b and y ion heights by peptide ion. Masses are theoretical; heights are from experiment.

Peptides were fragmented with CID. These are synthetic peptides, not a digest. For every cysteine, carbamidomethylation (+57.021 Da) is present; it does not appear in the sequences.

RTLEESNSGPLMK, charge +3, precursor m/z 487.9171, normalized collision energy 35
147.113, 27 "y1"
186.124, 5 "b3++"
244.649, 24 "y4++"
250.645, 15 "b4++"
258.156, 8 "b2"
273.159, 7 "y5++"
278.153, 36 "y2"
315.166, 39 "b5++"
316.675, 29 "y6++"
358.682, 130 "b6++"
371.240, 43 "b3"
373.697, 86 "y7++"
391.237, 9 "y3"
415.704, 53 "b7++"
417.213, 51 "y8++"
459.220, 315 "b8++"
481.734, 1000 "y9++"
488.290, 4 "y4"
500.283, 64 "b4"
536.257, 11 "b10++"
545.312, 170 "y5"
546.255, 64 "y10++"
592.799, 28 "b11++"
629.325, 143 "b5"
632.344, 164 "y6"
653.321, 6 "y12++"
658.319, 98 "b12++"
716.357, 70 "b6"
746.387, 64 "y7"
830.400, 25 "b7"
833.419, 8 "y8"
962.461, 1 "y9"
974.454, 3 "b9"
1091.504, 1 "y10"

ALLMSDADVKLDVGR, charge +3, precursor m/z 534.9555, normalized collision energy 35
166.108, 1 "y3++"
175.119, 8 "y1"
185.128, 91 "b2"
232.140, 3 "y2"
280.164, 2 "y5++"
298.213, 96 "b3"
331.209, 20 "y3"
344.211, 10 "y6++"
393.745, 47 "y7++"
429.253, 42 "b4"
446.236, 17 "y4"
451.259, 15 "y8++"
486.777, 45 "y9++"
516.285, 44 "b5"
522.773, 37 "b10++"
544.291, 38 "y10++"
559.320, 18 "y5"
579.315, 5 "b11++"
587.807, 283 "y11++"
631.312, 10 "b6"
636.829, 12 "b12++"
653.327, 418 "y12++"
687.415, 14 "y6"
702.349, 65 "b7"
709.869, 1000 "y13++"
714.874, 7 "b14++"
766.411, 14 "y14++"
786.483, 5 "y7"
817.376, 15 "b8"
901.510, 1 "y8"
916.444, 6 "b9"
972.547, 2 "y9"
1044.539, 2 "b10"
1157.623, 1 "b11"

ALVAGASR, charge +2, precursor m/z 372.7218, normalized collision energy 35
175.119, 13 "y1"
185.128, 459 "b2"
231.127, 1 "y5++"
262.151, 36 "y2"
280.661, 357 "y6++"
284.197, 416 "b3"
333.188, 65 "y3"
337.203, 19 "y7++"
355.234, 623 "b4"
390.210, 752 "y4"
412.255, 48 "b5"
461.247, 827 "y5"
483.293, 33 "b6"
560.315, 1000 "y6"
570.325, 11 "b7"
673.399, 2 "y7"

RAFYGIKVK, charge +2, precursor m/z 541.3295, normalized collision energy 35
228.146, 64 "b2"
244.184, 5 "y4++"
246.181, 141 "y2"
298.153, 4 "b5++"
354.226, 4 "y6++"
374.276, 48 "y3"
375.214, 21 "b3"
418.742, 22 "b7++"
427.760, 28 "y7++"
463.279, 11 "y8++"
468.277, 1000 "b8++"
487.360, 15 "y4"
544.382, 1 "y5"
595.299, 55 "b5"
707.445, 15 "y6"
708.383, 530 "b6"
836.478, 565 "b7"
854.513, 11 "y7"
925.551, 31 "y8"
935.546, 277 "b8"

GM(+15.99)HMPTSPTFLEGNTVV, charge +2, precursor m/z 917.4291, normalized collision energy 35
318.202, 5 "y3"
342.123, 42 "b3"
428.178, 8 "b8++"
432.245, 6 "y4"
473.164, 131 "b4"
478.702, 12 "b9++"
489.267, 220 "y5"
552.236, 16 "b10++"
570.216, 28 "b5"
608.778, 70 "b11++"
618.309, 54 "y6"
671.264, 1000 "b6"
673.299, 40 "b12++"
701.810, 64 "b13++"
731.393, 91 "y7"
758.296, 276 "b7"
758.832, 276 "b14++"
809.355, 337 "b15++"
815.401, 50 "y15++"
858.890, 835 "b16++"
878.462, 62 "y8"
888.918, 25 "y16++"
956.396, 75 "b9"
979.509, 14 "y9"
1076.562, 236 "y10"
1103.465, 204 "b10"
1163.594, 112 "y11"
1216.549, 277 "b11"
1264.642, 9 "y12"
1345.592, 293 "b12"
1361.695, 179 "y13"
1402.613, 67 "b13"
1492.735, 12 "y14"
1516.656, 67 "b14"
1617.704, 13 "b15"
1629.794, 6 "y15"

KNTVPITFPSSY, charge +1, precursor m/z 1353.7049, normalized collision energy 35
443.261, 16 "b4"
453.198, 159 "y4"
540.314, 10 "b5"
600.266, 94 "y5"
653.398, 146 "b6"
701.314, 100 "y6"
754.446, 112 "b7"
814.398, 7 "y7"
901.514, 759 "b8"
911.451, 1000 "y8"
998.567, 31 "b9"
1010.519, 61 "y9"
1085.599, 53 "b10"
1111.567, 18 "y10"
1172.631, 197 "b11"
1225.610, 44 "y11"

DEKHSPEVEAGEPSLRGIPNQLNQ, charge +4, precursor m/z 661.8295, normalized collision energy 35
187.090, 2 "b3++"
232.110, 1 "b6+++"
245.077, 7 "b2"
255.619, 1 "b4++"
261.119, 101 "y2"
275.124, 2 "b7+++"
299.135, 2 "b5++"
308.147, 1 "b8+++"
347.661, 1 "b6++"
351.161, 2 "b9+++"
373.172, 2 "b3"
374.203, 21 "y3"
393.847, 1 "b11+++"
412.183, 10 "b7++"
436.862, 2 "b12+++"
461.717, 24 "b8++"
469.213, 5 "b13+++"
498.223, 5 "b14+++"
502.262, 15 "y4"
510.231, 6 "b4"
520.286, 2 "y9++"
526.238, 23 "b9++"
561.757, 50 "b10++"
576.828, 12 "y10++"
590.267, 42 "b11++"
597.263, 150 "b5"
606.959, 94 "b17+++"
616.305, 17 "y5"
654.789, 35 "b12++"
694.315, 7 "b6"
703.315, 3 "b13++"
713.358, 317 "y6"
715.019, 155 "b20+++"
733.392, 13 "y13++"
746.831, 18 "b14++"
758.049, 1000 "y21+++"
761.902, 16 "y14++"
797.421, 30 "y15++"
800.747, 20 "y22+++"
803.373, 21 "b15++"
823.358, 12 "b7"
826.442, 10 "y7"
833.414, 255 "b23+++"
861.942, 21 "y16++"
881.424, 20 "b16++"
883.463, 15 "y8"
909.935, 92 "b17++"
911.476, 31 "y17++"
922.427, 6 "b8"
966.477, 253 "b18++"
975.998, 3 "y18++"
1015.003, 2 "b19++"
1024.524, 1 "y19++"
1039.564, 1 "y9"
1051.469, 2 "b9"
1072.024, 15 "b20++"
1122.506, 1 "b10"
1136.054, 38 "b21++"
1136.569, 38 "y21++"
1152.648, 1 "y10"
1192.596, 1 "b22++"
1239.680, 1 "y11"
1308.570, 6 "b12"

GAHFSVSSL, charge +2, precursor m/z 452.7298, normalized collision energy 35
129.066, 4 "b2"
132.102, 125 "y1"
207.100, 3 "b4++"
219.134, 613 "y2"
266.125, 43 "b3"
300.150, 3 "b6++"
306.166, 366 "y3"
343.666, 20 "b7++"
387.182, 400 "b8++"
388.701, 13 "y7++"
405.234, 34 "y4"
413.193, 63 "b4"
424.219, 9 "y8++"
492.266, 34 "y5"
500.225, 81 "b5"
599.294, 731 "b6"
639.335, 64 "y6"
686.326, 1000 "b7"
773.358, 694 "b8"
776.394, 8 "y7"

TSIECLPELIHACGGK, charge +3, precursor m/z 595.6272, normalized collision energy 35
189.087, 33 "b2"
204.134, 3 "y2"
211.097, 3 "y4++"
261.156, 5 "y3"
302.171, 25 "b3"
315.145, 19 "y6++"
421.186, 16 "y4"
428.229, 24 "y8++"
431.214, 60 "b4"
492.223, 38 "y5"
541.277, 306 "y10++"
591.244, 3 "b5"
629.282, 73 "y6"
647.329, 7 "b11++"
677.834, 425 "y12++"
682.848, 15 "b12++"
704.328, 109 "b6"
742.355, 693 "y13++"
742.366, 693 "y7"
762.863, 17 "b13++"
798.897, 1000 "y14++"
801.381, 12 "b7"
819.884, 17 "b15++"
842.413, 125 "y15++"
855.451, 22 "y8"
930.424, 16 "b8"
984.493, 6 "y9"
1043.508, 6 "b9"
1081.546, 55 "y10"
1156.592, 3 "b10"
1354.661, 1 "y12"

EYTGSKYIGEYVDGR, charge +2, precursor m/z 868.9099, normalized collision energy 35
293.113, 10 "b2"
347.167, 52 "y3"
394.161, 8 "b3"
398.185, 3 "y7++"
415.190, 29 "b7++"
446.236, 43 "y4"
451.182, 9 "b4"
454.727, 2 "y8++"
500.243, 3 "b9++"
536.259, 4 "y9++"
538.214, 49 "b5"
600.306, 60 "y10++"
609.299, 282 "y5"
646.296, 6 "b11++"
666.309, 52 "b6"
672.333, 122 "y12++"
722.857, 407 "y13++"
738.342, 83 "y6"
753.343, 7 "b13++"
781.854, 9 "b14++"
795.363, 1000 "y7"
804.389, 297 "y14++"
829.373, 166 "b7"
908.447, 613 "y8"
942.457, 161 "b8"
999.478, 29 "b9"
1071.510, 881 "y9"
1128.521, 67 "b10"
1199.605, 159 "y10"
1286.638, 57 "y11"
1291.584, 21 "b11"
1343.659, 80 "y12"
1390.652, 31 "b12"
1444.707, 35 "y13"
1505.679, 276 "b13"
1562.701, 9 "b14"

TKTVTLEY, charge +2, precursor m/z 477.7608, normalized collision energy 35
182.081, 446 "y1"
230.150, 186 "b2"
266.160, 2 "b5++"
311.124, 143 "y2"
322.703, 11 "b6++"
331.198, 18 "b3"
387.224, 143 "b7++"
424.208, 142 "y3"
427.237, 9 "y7++"
430.266, 370 "b4"
525.255, 303 "y4"
531.314, 128 "b5"
624.324, 19 "y5"
644.398, 312 "b6"
725.372, 326 "y6"
773.440, 1000 "b7"
853.467, 9 "y7"

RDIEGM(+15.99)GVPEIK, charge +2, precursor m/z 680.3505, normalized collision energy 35
260.197, 291 "y2"
272.135, 46 "b2"
359.663, 3 "b6++"
385.219, 10 "b3"
388.174, 12 "b7++"
389.239, 8 "y3"
395.212, 6 "y7++"
423.723, 18 "y8++"
486.234, 733 "b9++"
486.292, 733 "y4"
514.262, 158 "b4"
550.756, 21 "b10++"
571.283, 24 "b5"
585.361, 13 "y5"
602.300, 90 "y11++"
607.298, 11 "b11++"
642.382, 41 "y6"
718.319, 41 "b6"
775.340, 47 "b7"
789.417, 1 "y7"
846.439, 204 "y8"
874.409, 1000 "b8"
971.461, 7 "b9"
975.482, 7 "y9"
1088.566, 33 "y10"
1100.504, 557 "b10"
1203.593, 11 "y11"
1213.588, 154 "b11"